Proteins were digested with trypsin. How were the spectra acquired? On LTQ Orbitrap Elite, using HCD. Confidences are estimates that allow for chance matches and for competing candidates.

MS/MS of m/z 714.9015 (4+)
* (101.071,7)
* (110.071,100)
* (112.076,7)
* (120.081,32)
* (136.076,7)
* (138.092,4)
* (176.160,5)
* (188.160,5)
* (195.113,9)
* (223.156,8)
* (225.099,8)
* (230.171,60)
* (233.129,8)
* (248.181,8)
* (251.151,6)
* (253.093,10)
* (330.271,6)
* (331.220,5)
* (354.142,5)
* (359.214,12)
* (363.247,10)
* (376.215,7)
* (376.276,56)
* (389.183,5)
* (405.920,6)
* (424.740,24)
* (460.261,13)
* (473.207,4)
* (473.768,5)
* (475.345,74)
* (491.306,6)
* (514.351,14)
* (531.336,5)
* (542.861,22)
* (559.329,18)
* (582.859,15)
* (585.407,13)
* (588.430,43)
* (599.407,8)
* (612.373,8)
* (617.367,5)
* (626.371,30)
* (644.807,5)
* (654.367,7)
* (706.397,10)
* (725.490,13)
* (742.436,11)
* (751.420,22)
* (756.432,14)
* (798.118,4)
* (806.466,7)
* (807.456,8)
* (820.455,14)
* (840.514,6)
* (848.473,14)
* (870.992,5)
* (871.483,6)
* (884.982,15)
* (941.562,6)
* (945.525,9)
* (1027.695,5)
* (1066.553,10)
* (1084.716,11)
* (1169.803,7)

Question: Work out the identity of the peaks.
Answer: 376.276 (y1), 475.345 (y2), 588.430 (y3), 725.490 (y4), 363.247 (y4^2), 840.514 (y5), 941.562 (y6), 359.214 (b1), 460.261 (b2), 559.329 (b3), 706.397 (b4), 582.859 (b6^2), 626.371 (b7^2), 756.432 (b9^2), 820.455 (b10^2), 884.982 (b11^2), 1066.553 (b14^2), 617.367 (b7-H2O^2), 331.220 (a1), 531.336 (a3), 223.156 (int(HL-CO)), 225.099 (int(DH-CO)), 251.151 (int(HL)), 253.093 (int(DH)), 354.142 (int(TDH)), 389.183 (int(PYQ)), 101.071 (imm Q), 110.071 (imm H), 120.081 (imm F), 136.076 (imm Y), 230.171 (intact tag)

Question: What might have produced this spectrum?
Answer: (+229.16)-ETVFTK(+229.16)SPYQEFTDHLVK(+229.16)
ID confidence: 99%

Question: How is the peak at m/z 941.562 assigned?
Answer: m/z: 941.562 | Ion: y6 | Description: the last 6 residues (TDHLVK), charge 1+

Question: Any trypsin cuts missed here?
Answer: 1 skipped, after K6.